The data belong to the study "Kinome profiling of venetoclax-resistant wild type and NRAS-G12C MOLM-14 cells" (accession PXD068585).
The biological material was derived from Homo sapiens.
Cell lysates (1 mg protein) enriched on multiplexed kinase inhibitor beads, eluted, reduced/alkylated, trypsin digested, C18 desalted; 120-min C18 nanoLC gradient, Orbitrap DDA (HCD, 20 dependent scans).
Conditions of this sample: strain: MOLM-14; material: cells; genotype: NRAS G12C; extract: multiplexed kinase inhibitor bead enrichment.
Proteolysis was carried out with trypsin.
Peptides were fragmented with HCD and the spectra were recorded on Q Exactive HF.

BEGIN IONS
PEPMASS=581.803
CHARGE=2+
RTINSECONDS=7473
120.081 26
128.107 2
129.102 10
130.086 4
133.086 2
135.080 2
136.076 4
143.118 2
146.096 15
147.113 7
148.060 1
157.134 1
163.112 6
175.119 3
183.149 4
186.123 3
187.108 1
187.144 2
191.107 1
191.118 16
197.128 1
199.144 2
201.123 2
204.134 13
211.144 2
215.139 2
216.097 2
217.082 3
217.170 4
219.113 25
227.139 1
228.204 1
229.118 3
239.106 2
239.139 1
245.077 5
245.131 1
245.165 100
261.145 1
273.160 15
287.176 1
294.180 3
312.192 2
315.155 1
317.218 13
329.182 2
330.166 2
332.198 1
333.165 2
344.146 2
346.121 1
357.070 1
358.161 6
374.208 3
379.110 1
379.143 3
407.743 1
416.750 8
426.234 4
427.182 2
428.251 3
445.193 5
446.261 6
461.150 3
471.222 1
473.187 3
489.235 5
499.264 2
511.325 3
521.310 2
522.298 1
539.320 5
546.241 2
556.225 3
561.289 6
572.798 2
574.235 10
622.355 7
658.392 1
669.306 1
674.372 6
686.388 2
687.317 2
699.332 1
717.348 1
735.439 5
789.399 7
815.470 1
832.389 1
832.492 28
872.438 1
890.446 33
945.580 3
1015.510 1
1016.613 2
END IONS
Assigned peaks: 120.08 [Imm-F], 129.10 [y1-H2O], 130.09 [y1-NH3], 146.10 [a1], 147.11 [y1], 186.12 [y2-H2O], 187.11 [y2-NH3], 201.12 [internal VT], 204.13 [y2], 217.08 [internal TD], 229.12 [internal DI], 245.08 [internal DE], 245.17 [a2], 273.16 [b2], 317.22 [y3], 330.17 [internal TDI], 344.15 [internal DID], 358.16 [internal IDE], 374.21 [b3], 428.25 [y4-H2O], 445.19 [internal TDID], 446.26 [y4], 471.22 [b4-H2O], 473.19 [internal DIDE], 489.24 [b4], 561.29 [y5], 572.80 [parent-H2O^2+], 674.37 [y6], 699.33 [b6-H2O], 717.35 [b6], 789.40 [y7], 872.44 [y8-H2O], 890.45 [y8]
First choice: [Delta:H(2)C(2)]-FVTDIDELGK - 0.85; or something unlisted - 0.15
PTMs: an acetaldehyde adduct on the N-terminus | Share of listed intensity explained: 60% | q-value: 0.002 | Source protein: Cyclin-dependent kinase 6 (CDK6, Q00534) | Position in protein: 265-274 | Protein's organism: Homo sapiens | Observed mass: 1161.591 Da